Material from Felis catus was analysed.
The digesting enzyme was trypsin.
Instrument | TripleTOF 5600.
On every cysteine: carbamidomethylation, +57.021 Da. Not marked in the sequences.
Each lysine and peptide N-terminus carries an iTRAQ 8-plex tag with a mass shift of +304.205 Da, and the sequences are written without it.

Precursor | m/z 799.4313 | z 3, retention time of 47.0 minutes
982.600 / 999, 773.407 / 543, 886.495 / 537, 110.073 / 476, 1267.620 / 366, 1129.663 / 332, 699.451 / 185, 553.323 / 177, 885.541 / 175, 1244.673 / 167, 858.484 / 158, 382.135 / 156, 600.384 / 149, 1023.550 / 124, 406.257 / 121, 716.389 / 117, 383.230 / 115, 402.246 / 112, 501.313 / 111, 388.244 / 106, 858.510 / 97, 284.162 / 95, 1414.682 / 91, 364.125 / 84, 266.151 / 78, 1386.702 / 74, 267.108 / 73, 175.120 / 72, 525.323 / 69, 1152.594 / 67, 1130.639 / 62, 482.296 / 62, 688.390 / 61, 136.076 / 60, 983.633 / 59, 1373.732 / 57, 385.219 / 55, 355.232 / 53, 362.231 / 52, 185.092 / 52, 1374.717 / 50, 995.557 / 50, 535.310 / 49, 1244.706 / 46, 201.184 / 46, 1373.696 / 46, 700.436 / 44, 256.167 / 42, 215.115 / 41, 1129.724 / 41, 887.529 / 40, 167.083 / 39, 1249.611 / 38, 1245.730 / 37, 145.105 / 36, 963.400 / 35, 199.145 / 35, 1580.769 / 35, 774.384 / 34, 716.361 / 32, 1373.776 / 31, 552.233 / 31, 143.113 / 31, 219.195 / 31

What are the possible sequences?
TFYGLHEDFPSVVVVGLGR
Reliability: 99%

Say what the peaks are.
  110.073 H immonium
  136.076 Y immonium
  175.120 y1
  185.092 internal-PS
  199.145 internal-VV
  215.115 y2-NH3
  256.167 internal-VVG
  267.108 internal-HE
  284.162 internal-PSV
  355.232 internal-VVVG
  364.125 internal-HED-H2O
  382.135 internal-HED
  383.230 internal-PSVV
  385.219 y4-NH3
  402.246 y4
  406.257 b1
  482.296 internal-PSVVV
  501.313 y5
  535.310 b2-H2O
  553.323 b2
  600.384 y6
  688.390 a3
  699.451 y7
  716.389 b3
  773.407 b4
  885.541 y9
  886.495 b5
  982.600 y10
  995.557 a6
  1023.550 b6
  1129.663 y11
  1152.594 b7
  1244.706 y12
  1249.611 b8-H2O
  1267.620 b8
  1373.732 y13
  1386.702 a9
  1414.682 b9
  1580.769 b11-H2O

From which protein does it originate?
Cytosol aminopeptidase (LAP3, A0ABI7ZES9), residues 85 to 103.

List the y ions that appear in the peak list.
y1, y4, y5, y6, y7, y9, y10, y11, y12 and y13.

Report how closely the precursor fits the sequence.
Computed m/z 799.4354, giving -5.1 ppm error.

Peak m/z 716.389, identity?
m/z 716.389 is assigned as b3, that is, the first 3 residues (TFY), charge 1+.